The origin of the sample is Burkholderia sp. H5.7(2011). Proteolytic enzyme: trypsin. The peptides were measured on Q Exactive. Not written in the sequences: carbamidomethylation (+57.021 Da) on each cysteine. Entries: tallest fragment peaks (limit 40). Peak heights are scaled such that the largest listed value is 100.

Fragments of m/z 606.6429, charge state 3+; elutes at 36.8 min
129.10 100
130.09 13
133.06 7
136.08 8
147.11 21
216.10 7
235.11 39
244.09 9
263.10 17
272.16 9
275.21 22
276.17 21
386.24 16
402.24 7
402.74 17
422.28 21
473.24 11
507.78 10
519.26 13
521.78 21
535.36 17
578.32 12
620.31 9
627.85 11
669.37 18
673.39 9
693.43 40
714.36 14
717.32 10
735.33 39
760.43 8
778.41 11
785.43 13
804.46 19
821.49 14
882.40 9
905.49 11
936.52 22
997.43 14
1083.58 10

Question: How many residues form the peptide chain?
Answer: 16 residues.

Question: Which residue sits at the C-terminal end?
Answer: Lysine, K.

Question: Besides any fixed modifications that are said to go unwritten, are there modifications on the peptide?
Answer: No, none to report.

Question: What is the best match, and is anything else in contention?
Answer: DFKGASEFDQSALFKK
ID confidence: 99%
Lower-ranked matches: none close

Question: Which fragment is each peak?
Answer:
| m/z | ion |
|---|---|
| 147.11 | y1 |
| 275.21 | y2 |
| 422.28 | y3 |
| 535.36 | y4 |
| 693.43 | y6 |
| 821.49 | y7 |
| 936.52 | y8 |
| 1083.58 | y9 |
| 714.36 | y13++ |
| 778.41 | y14++ |
| 263.10 | b2 |
| 519.26 | b5 |
| 735.33 | b7 |
| 882.40 | b8 |
| 997.43 | b9 |
| 129.10 | y1-H2O |
| 130.09 | y1-NH3 |
| 804.46 | y7-NH3 |
| 402.24 | y7-H2O++ |
| 402.74 | y7-NH3++ |
| 216.10 | b4-NH3++ |
| 717.32 | b7-H2O |
| 235.11 | a2 |
| 244.09 | DQ internal |
| 272.16 | SAL internal |
| 276.17 | FK internal |

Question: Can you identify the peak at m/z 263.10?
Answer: m/z 263.10 is identified as b2, representing the first 2 residues (DF), charge 1+.